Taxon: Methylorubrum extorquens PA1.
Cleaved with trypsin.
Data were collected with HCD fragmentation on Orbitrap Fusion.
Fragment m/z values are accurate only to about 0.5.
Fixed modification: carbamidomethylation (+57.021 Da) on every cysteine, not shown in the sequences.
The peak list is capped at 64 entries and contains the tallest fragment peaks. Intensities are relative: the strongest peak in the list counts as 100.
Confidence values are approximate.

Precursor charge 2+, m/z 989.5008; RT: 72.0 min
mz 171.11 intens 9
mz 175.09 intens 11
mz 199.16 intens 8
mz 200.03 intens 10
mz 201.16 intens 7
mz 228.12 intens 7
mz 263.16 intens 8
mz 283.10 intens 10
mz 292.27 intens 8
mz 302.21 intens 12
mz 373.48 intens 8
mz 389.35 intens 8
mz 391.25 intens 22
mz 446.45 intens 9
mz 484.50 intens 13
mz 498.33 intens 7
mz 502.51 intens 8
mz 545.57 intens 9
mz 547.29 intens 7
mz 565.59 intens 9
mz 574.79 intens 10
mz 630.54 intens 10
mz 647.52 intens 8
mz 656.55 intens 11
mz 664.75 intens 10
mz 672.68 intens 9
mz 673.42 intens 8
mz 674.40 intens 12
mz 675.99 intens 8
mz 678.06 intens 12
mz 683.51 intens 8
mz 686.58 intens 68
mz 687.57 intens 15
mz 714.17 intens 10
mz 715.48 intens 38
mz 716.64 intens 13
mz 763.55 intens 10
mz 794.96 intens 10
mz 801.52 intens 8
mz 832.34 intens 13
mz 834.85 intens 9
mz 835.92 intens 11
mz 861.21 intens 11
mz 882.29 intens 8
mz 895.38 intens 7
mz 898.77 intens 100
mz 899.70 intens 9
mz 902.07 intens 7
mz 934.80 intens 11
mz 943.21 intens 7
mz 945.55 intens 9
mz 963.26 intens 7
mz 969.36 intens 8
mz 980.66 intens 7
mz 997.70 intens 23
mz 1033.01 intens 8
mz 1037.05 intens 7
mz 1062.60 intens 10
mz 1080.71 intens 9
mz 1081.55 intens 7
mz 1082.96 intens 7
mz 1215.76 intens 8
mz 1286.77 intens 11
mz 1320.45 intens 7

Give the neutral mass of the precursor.
A neutral mass of 1976.987 Da follows from (m/z − 1.00728) × 2.

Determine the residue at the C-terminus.
Arginine [R].

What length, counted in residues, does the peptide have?
Residues: 18.

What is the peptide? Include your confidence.
1. VYQATEASMVPDPSLTIR (99%)

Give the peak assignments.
{"y8": 898.77, "y6": 686.58, "y9": 997.70, "b3": 391.25, "y6 13C": 687.57, "y4-H2O": 484.50, "b8-H2O": 832.34, "b6-H2O": 674.40, "y12": 1286.77, "y1": 175.09, "b7": 763.55, "b10-H2O": 1062.60, "b5-H2O": 545.57, "y8 13C": 899.70, "b10": 1080.71, "y7": 801.52, "y4": 502.51, "y11": 1215.76, "b3-H2O": 373.48, "y3": 389.35, "b2": 263.16, "b10 13C": 1081.55}

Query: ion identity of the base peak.
m/z: 898.77 | Ion: y8 | Description: the last 8 residues (PDPSLTIR), charge 1+